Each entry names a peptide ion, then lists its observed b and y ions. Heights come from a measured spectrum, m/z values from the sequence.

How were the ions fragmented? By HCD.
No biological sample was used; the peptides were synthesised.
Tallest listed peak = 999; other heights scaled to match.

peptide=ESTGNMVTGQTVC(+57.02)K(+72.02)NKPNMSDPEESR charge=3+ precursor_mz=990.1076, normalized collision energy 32
175.119 (100) (y1+)
262.151 (126) (y2+)
318.130 (5) (b3+)
391.194 (46) (y3+)
489.194 (54) (b5+)
581.246 (55) (y10++)
617.289 (999) (y5+)
620.234 (116) (b6+)
645.293 (51) (y11++)
732.316 (74) (y6+)
802.373 (6) (y13++)
819.348 (41) (y7+)
820.351 (109) (b8+)
950.388 (29) (y8+)
1005.431 (4) (b10+)
1064.431 (66) (y9+)
1074.986 (33) (y18++)
1075.487 (27) (b19++)
1161.484 (441) (y10+)
1289.579 (80) (y11+)
1326.097 (24) (y23++)
1403.622 (29) (y12+)

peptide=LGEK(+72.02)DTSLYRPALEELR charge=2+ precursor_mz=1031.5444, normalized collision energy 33
171.113 (22) (b2+)
175.119 (460) (y1+)
288.203 (626) (y2+)
300.155 (18) (b3+)
417.246 (168) (y3+)
492.285 (26) (y8++)
500.271 (66) (b4+)
546.288 (35) (y4+)
573.817 (29) (y9++)
615.298 (77) (b5+)
630.359 (21) (y10++)
673.875 (50) (y11++)
724.399 (999) (y12++)
781.912 (73) (y13++)
803.378 (49) (b7+)
827.462 (403) (y7+)
881.970 (289) (y14++)
916.462 (29) (b8+)
975.002 (35) (y16++)
1079.526 (28) (b9+)
1235.627 (155) (b10+)
1403.717 (35) (b12+)
1516.801 (34) (b13+)
1645.843 (100) (b14+)
1774.886 (287) (b15+)
1887.970 (56) (b16+)

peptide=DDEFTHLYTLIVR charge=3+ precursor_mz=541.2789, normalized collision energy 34
175.119 (306) (y1+)
231.061 (467) (b2+)
274.187 (227) (y2+)
360.104 (96) (b3+)
387.271 (461) (y3+)
500.355 (351) (y4+)
507.808 (361) (y8++)
558.332 (169) (y9++)
601.403 (562) (y5+)
631.866 (111) (y10++)
696.388 (130) (y11++)
745.279 (70) (b6+)
753.901 (43) (y12++)
764.466 (999) (y6+)
858.363 (91) (b7+)
877.551 (771) (y7+)
1014.609 (212) (y8+)
1021.426 (37) (b8+)
1115.657 (73) (y9+)
1122.474 (26) (b9+)

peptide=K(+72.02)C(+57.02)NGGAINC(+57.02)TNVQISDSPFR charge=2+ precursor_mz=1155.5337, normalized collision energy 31
175.119 (512) (y1+)
419.240 (39) (y3+)
506.272 (868) (y4+)
532.218 (198) (b4+)
708.331 (650) (y6+)
821.415 (854) (y7+)
825.899 (53) (y14++)
949.474 (999) (y8+)
1048.542 (472) (y9+)
1263.633 (280) (y11+)
1835.870 (185) (y17+)

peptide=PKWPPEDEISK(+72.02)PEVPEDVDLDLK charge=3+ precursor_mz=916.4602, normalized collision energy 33
147.113 (139) (y1+)
226.155 (156) (b2+)
260.197 (157) (y2+)
375.224 (33) (y3+)
412.234 (111) (b3+)
488.308 (77) (y4+)
490.230 (32) (b8++)
522.266 (137) (y9++)
603.335 (106) (y5+)
684.848 (37) (y12++)
690.346 (92) (b11++)
702.403 (93) (y6+)
803.393 (38) (b13++)
817.430 (90) (y7+)
946.473 (76) (y8+)
979.452 (71) (b8+)
1023.489 (38) (b17++)
1043.526 (999) (y9+)
1092.536 (102) (b9+)
1130.536 (32) (b19++)
1142.594 (108) (y10+)
1179.568 (96) (b10+)
1271.637 (38) (y11+)
1368.689 (395) (y12+)
1379.684 (243) (b11+)

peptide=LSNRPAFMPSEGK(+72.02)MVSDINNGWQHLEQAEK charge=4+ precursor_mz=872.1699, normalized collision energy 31
147.113 (431) (y1+)
201.123 (114) (b2+)
276.155 (122) (y2+)
315.166 (92) (b3+)
347.193 (84) (y3+)
359.193 (7) (y6++)
393.716 (90) (b7++)
409.204 (9) (y10+++)
459.237 (96) (b8++)
471.267 (152) (b4+)
475.251 (181) (y4+)
507.763 (25) (b9++)
561.269 (2) (y14+++)
573.285 (55) (b15+++)
584.791 (7) (y9++)
604.294 (190) (y5+)
613.302 (64) (y10++)
639.357 (22) (b6+)
644.311 (48) (b12++)
670.323 (64) (y11++)
716.347 (19) (b19+++)
717.378 (88) (y6+)
727.345 (74) (y12++)
733.688 (27) (y18+++)
744.369 (333) (b13++)
754.361 (39) (b20+++)
783.887 (106) (y13++)
786.426 (313) (b7+)
809.889 (60) (b14++)
841.400 (142) (y14++)
854.437 (412) (y7+)
857.071 (117) (y22+++)
859.424 (75) (b15++)
884.916 (342) (y15++)
917.466 (999) (b8+)
934.450 (466) (y16++)
961.462 (4) (b25+++)
982.495 (251) (y8+)
999.971 (172) (y17++)
1014.519 (28) (b9+)
1095.852 (35) (y28+++)
1100.029 (12) (y18++)
1101.551 (170) (b10+)
1124.863 (21) (y29+++)
1128.539 (96) (y19++)
1131.038 (11) (b20++)
1159.549 (5) (b21++)
1168.575 (46) (y9+)
1193.061 (52) (y20++)
1225.596 (102) (y10+)
1230.594 (172) (b11+)
1236.577 (44) (y21++)
1285.103 (17) (y22++)
1287.615 (143) (b12+)
1339.639 (35) (y11+)
1453.682 (74) (y12+)
1566.766 (13) (y13+)
1618.772 (14) (b14+)
1681.793 (11) (y14+)
1768.825 (30) (y15+)
1867.893 (5) (y16+)

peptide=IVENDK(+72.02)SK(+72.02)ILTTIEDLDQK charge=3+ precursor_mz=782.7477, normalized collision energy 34
147.113 (248) (y1+)
213.160 (455) (b2+)
275.171 (587) (y2+)
342.202 (155) (b3+)
390.198 (325) (y3+)
456.245 (81) (b4+)
503.282 (505) (y4+)
529.772 (52) (b8++)
571.272 (190) (b5+)
618.309 (347) (y5+)
642.856 (52) (b10++)
747.352 (706) (y6+)
771.388 (276) (b6+)
858.420 (172) (b7+)
860.436 (579) (y7+)
961.484 (550) (y8+)
1036.536 (412) (b17++)
1058.536 (330) (b8+)
1062.531 (999) (y9+)
1171.620 (216) (b9+)
1175.615 (447) (y10+)
1288.699 (160) (y11+)

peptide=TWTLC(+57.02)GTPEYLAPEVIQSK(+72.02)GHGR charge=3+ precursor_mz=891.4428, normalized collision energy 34
175.119 (193) (y1+)
232.140 (57) (y2+)
288.134 (295) (b2+)
389.182 (126) (b3+)
426.221 (84) (y4+)
626.337 (36) (y5+)
640.341 (90) (y11++)
713.369 (126) (y6+)
732.402 (44) (y13++)
841.427 (112) (y7+)
926.981 (50) (y16++)
954.512 (173) (y8+)
1053.580 (55) (y9+)
1182.623 (42) (y10+)
1279.675 (999) (y11+)
1350.712 (247) (y12+)
1463.797 (131) (y13+)
1626.860 (35) (y14+)
1852.955 (42) (y16+)

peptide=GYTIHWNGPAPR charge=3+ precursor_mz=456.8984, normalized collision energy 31
175.119 (999) (y1+)
220.634 (228) (y4++)
221.092 (315) (b2+)
272.172 (390) (y2+)
343.209 (423) (y3+)
399.206 (9) (y7++)
440.262 (527) (y4+)
467.736 (823) (y8++)
497.283 (441) (y5+)
513.743 (26) (b9++)
524.278 (72) (y9++)
572.283 (36) (b5+)
574.802 (599) (y10++)
597.788 (4) (b11++)
611.326 (571) (y6+)
656.333 (69) (y11++)
797.405 (597) (y7+)
929.426 (14) (b8+)
934.464 (187) (y8+)

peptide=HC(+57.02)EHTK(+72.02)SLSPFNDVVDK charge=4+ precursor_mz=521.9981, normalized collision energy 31
147.113 (618) (y1+)
230.642 (33) (y4++)
262.140 (828) (y2+)
288.155 (195) (y5++)
318.136 (115) (b7+++)
361.208 (667) (y3+)
460.277 (224) (y4+)
467.237 (269) (y8++)
476.701 (21) (b7++)
504.230 (25) (b12+++)
533.243 (87) (b8++)
567.295 (202) (y10++)
575.304 (254) (y5+)
689.346 (999) (y6+)
836.415 (106) (y7+)
865.362 (11) (b6+)
933.468 (99) (y8+)

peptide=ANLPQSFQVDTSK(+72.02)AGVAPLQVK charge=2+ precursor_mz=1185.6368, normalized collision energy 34
147.113 (52) (y1+)
186.087 (354) (b2+)
246.181 (72) (y2+)
299.171 (102) (b3+)
374.240 (126) (y3+)
396.224 (26) (b4+)
487.324 (48) (y4+)
524.283 (24) (b5+)
584.377 (999) (y5+)
611.315 (24) (b6+)
655.414 (537) (y6+)
754.482 (53) (y7+)
758.383 (78) (b7+)
811.504 (278) (y8+)
858.434 (12) (b16++)
882.541 (249) (y9+)
886.442 (42) (b8+)
985.510 (28) (b9+)
1036.555 (27) (y19++)
1082.657 (88) (y10+)
1169.689 (120) (y11+)
1270.737 (129) (y12+)
1385.763 (260) (y13+)
1484.832 (163) (y14+)
1488.733 (36) (b13+)
1612.891 (84) (y15+)
1759.959 (44) (y16+)
1846.991 (56) (y17+)

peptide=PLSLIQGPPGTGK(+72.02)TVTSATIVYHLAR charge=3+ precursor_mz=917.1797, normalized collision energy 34
175.119 (328) (y1+)
211.144 (219) (b2+)
246.156 (106) (y2+)
298.176 (568) (b3+)
359.240 (109) (y3+)
411.260 (518) (b4+)
436.261 (36) (y7++)
496.299 (204) (y4+)
524.344 (222) (b5+)
565.819 (42) (y10++)
652.403 (190) (b6+)
659.362 (419) (y5+)
709.424 (106) (b7+)
758.431 (461) (y6+)
810.454 (53) (b16++)
871.515 (300) (y7+)
972.562 (561) (y8+)
1021.057 (643) (y19++)
1043.600 (362) (y9+)
1049.568 (76) (y20++)
1061.599 (56) (b11+)
1113.598 (50) (y21++)
1118.620 (70) (b12+)
1130.632 (655) (y10+)
1231.679 (999) (y11+)
1318.737 (45) (b13+)
1330.748 (363) (y12+)
1431.795 (362) (y13+)
1631.911 (57) (y14+)
1688.933 (91) (y15+)
1847.002 (50) (y17+)
1944.055 (76) (y18+)

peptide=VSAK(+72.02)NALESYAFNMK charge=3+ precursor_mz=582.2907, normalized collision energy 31
147.113 (195) (y1+)
187.108 (128) (b2+)
229.634 (3) (b4++)
258.145 (23) (b3+)
278.153 (240) (y2+)
286.656 (121) (b5++)
305.655 (9) (y5++)
322.174 (353) (b6++)
378.716 (68) (b7++)
387.186 (100) (y6++)
392.196 (394) (y3+)
430.702 (15) (y7++)
458.261 (128) (b4+)
486.753 (25) (b9++)
495.223 (1) (y8++)
539.265 (597) (y4+)
568.285 (17) (b10++)
572.304 (418) (b5+)
603.804 (1) (b11++)
610.302 (999) (y5+)
643.341 (701) (b6+)
644.306 (1) (y11++)
677.338 (5) (b12++)
734.359 (4) (b13++)
744.364 (7) (y12++)
756.425 (142) (b7+)
773.365 (356) (y6+)
799.880 (1) (b14++)
860.397 (677) (y7+)
885.468 (40) (b8+)
989.440 (428) (y8+)
1102.524 (28) (y9+)
1135.563 (1) (b10+)
1173.561 (6) (y10+)
1287.604 (2) (y11+)